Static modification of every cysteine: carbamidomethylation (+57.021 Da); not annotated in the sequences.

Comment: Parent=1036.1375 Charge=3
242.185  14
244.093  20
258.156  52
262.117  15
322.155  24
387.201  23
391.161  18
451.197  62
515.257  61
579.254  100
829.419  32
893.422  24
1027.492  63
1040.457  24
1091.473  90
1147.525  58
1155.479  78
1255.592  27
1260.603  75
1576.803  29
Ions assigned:
mz,ion
322.16,y2 +M[+15.9949]R
451.20,y3 +E
579.25,y4 +Q
893.42,y7 +SNI
1040.46,y8 +M[+15.9949]
1155.48,y9 +D
242.19,b2 +LK
1147.53,b10
1260.60,b11 +L
258.16,y2-CH4SO
387.20,y3-CH4SO
515.26,y4-CH4SO
829.42,y7-CH4SO
1091.47,y9-CH4SO
1255.59,b22-H2O^2+
244.09,internal NE
262.12,internal FN
391.16,internal FNE
Potential peptides:
* LKEAQNTCAMLTTFNEVDM[+15.9949]SNIQEM[+15.9949]R - highly likely, 90%
Mods: oxidation on M19 and oxidation on M25 | Theoretical neutral mass: 3105.3875 Da | Error: +1.0 ppm | Matched intensity: 90% | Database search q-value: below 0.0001 | Protein match: Dihydrolipoyllysine-residue succinyltransferase component of 2-oxoglutarate dehydrogenase complex, mitochondrial (Dlst, Q9D2G2) | Protein's organism: Mus musculus | Order not fixed by the main ion series: L1-K2, E3-M10, T12-V17, S20-I22, M25-R26

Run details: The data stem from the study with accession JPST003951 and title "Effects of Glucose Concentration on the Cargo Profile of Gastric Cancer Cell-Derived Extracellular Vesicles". Taxonomy: Mus musculus. Conditions of this sample: strain: GAN-KP gastric cancer cells; material: extracellular vesicles from conditioned medium. Peptides were generated by digestion with trypsin. Recorded on Q Exactive.